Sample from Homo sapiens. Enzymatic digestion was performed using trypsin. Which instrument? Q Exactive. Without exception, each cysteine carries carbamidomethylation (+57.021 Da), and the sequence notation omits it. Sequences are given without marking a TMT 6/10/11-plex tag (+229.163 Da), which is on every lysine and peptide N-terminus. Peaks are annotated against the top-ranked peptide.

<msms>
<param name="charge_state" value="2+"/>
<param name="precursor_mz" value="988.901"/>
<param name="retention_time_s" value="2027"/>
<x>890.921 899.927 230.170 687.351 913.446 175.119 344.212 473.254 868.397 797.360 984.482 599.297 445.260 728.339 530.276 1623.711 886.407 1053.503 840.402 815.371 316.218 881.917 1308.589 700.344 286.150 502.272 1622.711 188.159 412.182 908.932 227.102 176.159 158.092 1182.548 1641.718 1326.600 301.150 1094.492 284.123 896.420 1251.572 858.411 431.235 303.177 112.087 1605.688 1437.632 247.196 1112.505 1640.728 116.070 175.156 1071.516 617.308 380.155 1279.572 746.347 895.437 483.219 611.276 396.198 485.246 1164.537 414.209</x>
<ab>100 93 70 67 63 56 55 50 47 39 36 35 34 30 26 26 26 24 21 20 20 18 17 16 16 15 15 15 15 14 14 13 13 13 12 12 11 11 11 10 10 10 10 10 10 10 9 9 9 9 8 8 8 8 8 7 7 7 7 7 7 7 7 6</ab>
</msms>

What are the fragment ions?
- y1, 175.12
- y2, 303.18
- y3, 431.24
- y4, 502.27
- y6, 687.35
- y8, 913.45
- y9, 984.48
- b1, 344.21
- b2, 473.25
- b3, 530.28
- y1-NH3, 158.09
- y2-NH3, 286.15
- y3-NH3, 414.21
- y4-NH3, 485.25
- y8-H2O, 895.44
- y8-NH3, 896.42
- y10-H3PO4, 1053.50
- y11-H3PO4, 1182.55
- b4-H3PO4, 599.30
- b5-H3PO4, 728.34
- a1, 316.22
- a2, 445.26
- internal PE, 227.10
- internal PEG, 284.12
- internal PEGQ, 412.18
- internal PEGQA, 483.22
- internal PEGQAQ, 611.28
- R-NH3 immonium, 112.09
- intact tag, 230.17

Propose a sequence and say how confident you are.
NEGS[Phospho]ES[Phospho]APEGQAQQR
Confidence in the match: very high

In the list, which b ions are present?
b1, b2 and b3.

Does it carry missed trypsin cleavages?
No site was missed.

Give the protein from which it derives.
Y-box-binding protein 1 (YBX1, P67809), residues 171 to 185.

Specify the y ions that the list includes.
y1, y2, y3, y4, y6, y8 and y9.